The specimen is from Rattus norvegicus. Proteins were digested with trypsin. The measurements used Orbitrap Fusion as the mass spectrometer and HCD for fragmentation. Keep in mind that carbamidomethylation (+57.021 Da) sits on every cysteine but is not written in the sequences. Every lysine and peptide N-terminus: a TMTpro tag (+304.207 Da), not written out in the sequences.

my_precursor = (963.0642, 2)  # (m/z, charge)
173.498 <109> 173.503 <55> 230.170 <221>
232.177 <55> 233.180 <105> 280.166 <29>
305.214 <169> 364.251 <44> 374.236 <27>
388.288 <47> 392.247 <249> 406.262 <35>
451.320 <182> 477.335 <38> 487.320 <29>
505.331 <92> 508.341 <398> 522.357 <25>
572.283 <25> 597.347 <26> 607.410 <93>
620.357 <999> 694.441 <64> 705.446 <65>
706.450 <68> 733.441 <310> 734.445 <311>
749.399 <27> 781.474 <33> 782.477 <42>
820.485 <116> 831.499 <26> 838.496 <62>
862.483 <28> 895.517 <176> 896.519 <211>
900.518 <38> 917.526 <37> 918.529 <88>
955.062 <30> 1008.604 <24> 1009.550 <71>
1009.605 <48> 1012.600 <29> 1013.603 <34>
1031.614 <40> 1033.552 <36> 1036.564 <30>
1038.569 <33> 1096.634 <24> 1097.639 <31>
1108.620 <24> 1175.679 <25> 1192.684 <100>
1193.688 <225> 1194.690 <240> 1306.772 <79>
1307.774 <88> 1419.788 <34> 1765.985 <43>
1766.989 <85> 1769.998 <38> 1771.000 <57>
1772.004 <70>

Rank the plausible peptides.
{"SLDLPSIGGSSVGK": "99%"}

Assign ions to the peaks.
y1 +K (451.320), y2 +G (508.341), y3 +V (607.410), y4 +S (694.441), y5 +S (781.474), y6 +G (838.496), y7 +G (895.517), y8 +I (1008.604), y10 +PS (1192.684), b1 +S (392.247), b2 +L (505.331), b3 +D (620.357), b4 +L (733.441), b6 +PS (917.526), y6-H2O (820.485), b2-H2O (487.320), b7-H2O (1012.600), a1 (364.251), a2 (477.335), a4 (705.446), whole tag (305.214), b7-H2O M+1 (1013.603)